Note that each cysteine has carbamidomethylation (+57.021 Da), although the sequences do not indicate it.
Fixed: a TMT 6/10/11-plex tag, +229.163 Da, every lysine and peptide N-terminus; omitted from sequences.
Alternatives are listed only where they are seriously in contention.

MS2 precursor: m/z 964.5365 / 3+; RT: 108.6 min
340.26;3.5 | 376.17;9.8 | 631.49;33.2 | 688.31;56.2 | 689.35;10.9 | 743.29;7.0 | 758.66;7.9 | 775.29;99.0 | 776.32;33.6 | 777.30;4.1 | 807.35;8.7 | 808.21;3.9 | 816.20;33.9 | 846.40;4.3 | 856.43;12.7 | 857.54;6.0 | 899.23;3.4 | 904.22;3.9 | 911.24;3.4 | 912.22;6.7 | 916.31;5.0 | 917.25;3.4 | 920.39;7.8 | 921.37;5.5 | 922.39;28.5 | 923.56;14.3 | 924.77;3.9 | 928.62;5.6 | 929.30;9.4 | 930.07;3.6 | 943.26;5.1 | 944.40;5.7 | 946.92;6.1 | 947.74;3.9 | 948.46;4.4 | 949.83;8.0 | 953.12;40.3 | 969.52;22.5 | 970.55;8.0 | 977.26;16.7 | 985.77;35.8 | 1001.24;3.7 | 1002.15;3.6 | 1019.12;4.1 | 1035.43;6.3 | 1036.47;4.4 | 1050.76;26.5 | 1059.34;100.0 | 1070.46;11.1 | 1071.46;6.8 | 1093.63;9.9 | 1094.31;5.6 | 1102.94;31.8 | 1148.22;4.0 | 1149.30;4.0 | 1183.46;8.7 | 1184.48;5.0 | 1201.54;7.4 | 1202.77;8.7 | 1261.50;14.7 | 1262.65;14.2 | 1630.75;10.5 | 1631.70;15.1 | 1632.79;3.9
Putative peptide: LLSSLLLTMSNNNPELFSPSQK (prob. 0.99)
Modifications: only the fixed ones
Chemical formula: C123[13C]8H217N29[15N]2O39S
Error: -0.1 ppm
Matched intensity: 72%
Bonds covered: 11 of 21
Protein's organism: Mus musculus
Residues the ladder does not order: L1-L5, S10-N13, P14-E15, P19-Q21
Interpreted peaks:
1059.34,b17++
775.29,y5
688.31,y4
985.77,b16++
816.20,b13++
776.32,y5 M+1
631.49,y9++
1102.94,b18++
922.39,y6
969.52,b7
1261.50,y9
923.56,y6 M+1
1262.65,y9 M+1
856.43,b6
1070.46,b8
689.35,y4 M+1
1630.75,b13
1093.63,b18-H2O++
376.17,y1
929.30,b15++
807.35,b13-H2O++ or b13-NH3++
970.55,b7 M+1
1201.54,b9
743.29,b5
1071.46,b8 M+1
1035.43,y7
857.54,b6 M+1
1036.47,y7 M+1
911.24,y14++

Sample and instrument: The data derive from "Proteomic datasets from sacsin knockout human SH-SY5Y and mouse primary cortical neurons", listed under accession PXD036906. Organism of origin: Mus musculus. The protease used was trypsin. Spectra were acquired by CID fragmentation. Fragment tolerance: 0.5 m/z.